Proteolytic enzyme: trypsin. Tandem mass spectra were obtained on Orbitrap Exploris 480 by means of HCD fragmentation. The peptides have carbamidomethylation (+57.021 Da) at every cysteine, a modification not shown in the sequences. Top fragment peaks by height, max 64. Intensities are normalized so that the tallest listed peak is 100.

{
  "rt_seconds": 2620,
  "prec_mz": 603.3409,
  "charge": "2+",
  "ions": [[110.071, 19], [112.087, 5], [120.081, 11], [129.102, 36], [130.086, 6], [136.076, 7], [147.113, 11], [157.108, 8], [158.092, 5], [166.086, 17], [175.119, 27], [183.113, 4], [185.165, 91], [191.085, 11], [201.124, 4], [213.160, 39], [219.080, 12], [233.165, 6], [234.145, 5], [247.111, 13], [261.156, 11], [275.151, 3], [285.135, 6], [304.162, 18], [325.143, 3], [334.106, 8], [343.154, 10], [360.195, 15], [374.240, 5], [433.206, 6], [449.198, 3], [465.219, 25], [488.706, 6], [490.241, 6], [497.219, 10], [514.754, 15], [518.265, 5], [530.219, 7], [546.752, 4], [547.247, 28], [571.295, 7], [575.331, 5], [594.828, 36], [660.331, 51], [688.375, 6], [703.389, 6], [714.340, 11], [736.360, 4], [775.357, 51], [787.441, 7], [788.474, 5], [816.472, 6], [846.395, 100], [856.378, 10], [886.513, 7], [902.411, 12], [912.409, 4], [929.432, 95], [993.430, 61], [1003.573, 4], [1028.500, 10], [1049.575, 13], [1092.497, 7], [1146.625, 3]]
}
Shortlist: {"RYVVGAGINTR": "90%"}
Modifications: none | Chemical formula: C52H88N18O15 | Precursor error: -0.3 ppm | Matched intensity: 13% | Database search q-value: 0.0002 | Order not shown by the fragments: A6-G7, N9-T10
Peak annotations:
immonium R-NH3: 112.087
immonium Y: 136.076
y1-H2O: 157.108
y1-NH3: 158.092
y1: 175.119
b5: 575.331
precursor-NH3²⁺: 594.828
y7: 688.375
b7: 703.389
y8: 787.441
a8: 788.474
b8: 816.472
y9: 886.513
y10: 1049.575